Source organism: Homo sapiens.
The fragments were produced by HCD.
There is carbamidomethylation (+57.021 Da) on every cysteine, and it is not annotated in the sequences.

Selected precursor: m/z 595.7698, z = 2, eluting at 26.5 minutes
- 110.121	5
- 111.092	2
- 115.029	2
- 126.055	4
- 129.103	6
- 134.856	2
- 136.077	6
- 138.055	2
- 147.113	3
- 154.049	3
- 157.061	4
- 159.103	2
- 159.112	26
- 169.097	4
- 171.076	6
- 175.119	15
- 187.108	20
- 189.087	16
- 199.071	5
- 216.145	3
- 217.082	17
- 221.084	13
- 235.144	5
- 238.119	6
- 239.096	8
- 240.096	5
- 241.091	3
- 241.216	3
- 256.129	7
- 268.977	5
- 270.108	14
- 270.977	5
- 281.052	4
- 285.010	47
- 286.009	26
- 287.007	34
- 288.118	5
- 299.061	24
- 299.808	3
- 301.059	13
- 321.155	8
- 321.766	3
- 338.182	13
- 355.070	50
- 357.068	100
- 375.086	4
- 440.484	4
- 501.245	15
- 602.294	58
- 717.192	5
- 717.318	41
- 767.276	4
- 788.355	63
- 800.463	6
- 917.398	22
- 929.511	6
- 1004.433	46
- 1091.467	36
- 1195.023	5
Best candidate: VSSEADTYYR (99%)
Formula: C51H75N13O20 | Monoisotopic mass: 1189.5251 Da | Mass error: -0.1 ppm | Intensity explained: 50% | Backbone bonds with an ion: 9 of 9 | Order taken from the database: none
Peak annotations:
- 110.121	5 unknown
- 111.092	2 unknown
- 115.029	2 unknown
- 126.055	4 unknown
- 129.103	6 unknown
- 134.856	2 unknown
- 136.077	6 imm(Y)
- 138.055	2 unknown
- 147.113	3 unknown
- 154.049	3 unknown
- 157.061	4 unknown
- 159.103	2 unknown
- 159.112	26 a2
- 169.097	4 b2-H2O
- 171.076	6 unknown
- 175.119	15 y1
- 187.108	20 b2
- 189.087	16 internal SE-CO
- 199.071	5 internal SE-H2O
- 216.145	3 unknown
- 217.082	17 internal SE
- 221.084	13 unknown
- 235.144	5 unknown
- 238.119	6 unknown
- 239.096	8 unknown
- 240.096	5 unknown
- 241.091	3 unknown
- 241.216	3 unknown
- 256.129	7 b3-H2O
- 268.977	5 unknown
- 270.108	14 internal SEA-H2O
- 270.977	5 unknown
- 281.052	4 unknown
- 285.010	47 unknown
- 286.009	26 unknown
- 287.007	34 unknown
- 288.118	5 internal SEA
- 299.061	24 unknown
- 299.808	3 unknown
- 301.059	13 unknown
- 321.155	8 y2-NH3
- 321.766	3 unknown
- 338.182	13 y2
- 355.070	50 unknown
- 357.068	100 unknown
- 375.086	4 unknown
- 440.484	4 unknown
- 501.245	15 y3
- 602.294	58 y4
- 717.192	5 unknown
- 717.318	41 y5
- 767.276	4 unknown
- 788.355	63 y6
- 800.463	6 unknown
- 917.398	22 y7
- 929.511	6 unknown
- 1004.433	46 y8
- 1091.467	36 y9
- 1195.023	5 unknown